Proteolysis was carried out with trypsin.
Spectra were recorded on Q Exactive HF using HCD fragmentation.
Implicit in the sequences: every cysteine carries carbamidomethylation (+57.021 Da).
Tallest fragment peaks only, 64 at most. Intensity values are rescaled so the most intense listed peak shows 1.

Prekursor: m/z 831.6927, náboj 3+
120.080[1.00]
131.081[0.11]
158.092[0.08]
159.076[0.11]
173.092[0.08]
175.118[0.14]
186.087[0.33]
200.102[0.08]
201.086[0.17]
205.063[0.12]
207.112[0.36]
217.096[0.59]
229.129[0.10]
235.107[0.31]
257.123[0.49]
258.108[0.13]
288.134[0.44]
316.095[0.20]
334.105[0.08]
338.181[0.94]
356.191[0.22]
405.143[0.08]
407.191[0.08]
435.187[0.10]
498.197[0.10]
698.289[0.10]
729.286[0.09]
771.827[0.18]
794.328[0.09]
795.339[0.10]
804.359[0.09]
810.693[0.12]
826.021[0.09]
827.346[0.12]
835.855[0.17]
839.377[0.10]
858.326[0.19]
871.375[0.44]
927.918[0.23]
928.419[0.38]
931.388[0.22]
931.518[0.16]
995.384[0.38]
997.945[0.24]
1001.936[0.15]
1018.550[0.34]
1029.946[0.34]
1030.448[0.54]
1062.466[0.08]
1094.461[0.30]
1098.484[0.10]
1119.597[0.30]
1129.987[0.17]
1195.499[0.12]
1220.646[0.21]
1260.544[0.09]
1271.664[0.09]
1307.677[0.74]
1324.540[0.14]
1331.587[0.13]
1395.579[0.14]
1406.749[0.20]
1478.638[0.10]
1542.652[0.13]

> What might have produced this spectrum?
FSAEGM[+15.9949]LAQFAETVHEEM[+15.9949]DYR, 99%

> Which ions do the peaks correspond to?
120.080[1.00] imm. F
131.081[0.11] SA-CO internal
158.092[0.08] y1-NH3
159.076[0.11] SA internal
173.092[0.08] AE-CO internal
175.118[0.14] y1
186.087[0.33] n/a
200.102[0.08] AQ internal
201.086[0.17] AE internal
205.063[0.12] GM[+15.9949] internal
207.112[0.36] a2
217.096[0.59] b2-H2O
229.129[0.10] n/a
235.107[0.31] b2
257.123[0.49] n/a
258.108[0.13] AEG internal
288.134[0.44] b3-H2O
316.095[0.20] EGM[+15.9949]-H2O internal
334.105[0.08] EGM[+15.9949] internal
338.181[0.94] y2
356.191[0.22] n/a
405.143[0.08] AEGM[+15.9949] internal
407.191[0.08] a4
435.187[0.10] b4
498.197[0.10] y7++
698.289[0.10] y11++
729.286[0.09] y5
771.827[0.18] y12++
794.328[0.09] y6-CH4SO
795.339[0.10] n/a
804.359[0.09] n/a
810.693[0.12] n/a
826.021[0.09] precursor-NH3+++
827.346[0.12] y13-NH3++
835.855[0.17] y13++
839.377[0.10] y14-CH4SO++
858.326[0.19] y6
871.375[0.44] y14++
927.918[0.23] y15++
928.419[0.38] y15++ isotope
931.388[0.22] y7-CH4SO
931.518[0.16] n/a
995.384[0.38] y7
997.945[0.24] y17-CH4SO++
1001.936[0.15] n/a
1018.550[0.34] n/a
1029.946[0.34] y17++
1030.448[0.54] y8-CH4SO
1062.466[0.08] n/a
1094.461[0.30] y8
1098.484[0.10] b10
1119.597[0.30] n/a
1129.987[0.17] y19++
1195.499[0.12] y9
1220.646[0.21] n/a
1260.544[0.09] y10-CH4SO
1271.664[0.09] n/a
1307.677[0.74] n/a
1324.540[0.14] y10
1331.587[0.13] y11-CH4SO
1395.579[0.14] y11
1406.749[0.20] n/a
1478.638[0.10] n/a
1542.652[0.13] y12

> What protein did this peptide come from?
ABC-1 domain-containing protein (NVIE_027970, A0A060HKN0), residues 205 to 225.

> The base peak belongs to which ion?
The ion at m/z 120.080 is imm. F, corresponding to the immonium ion of phenylalanine.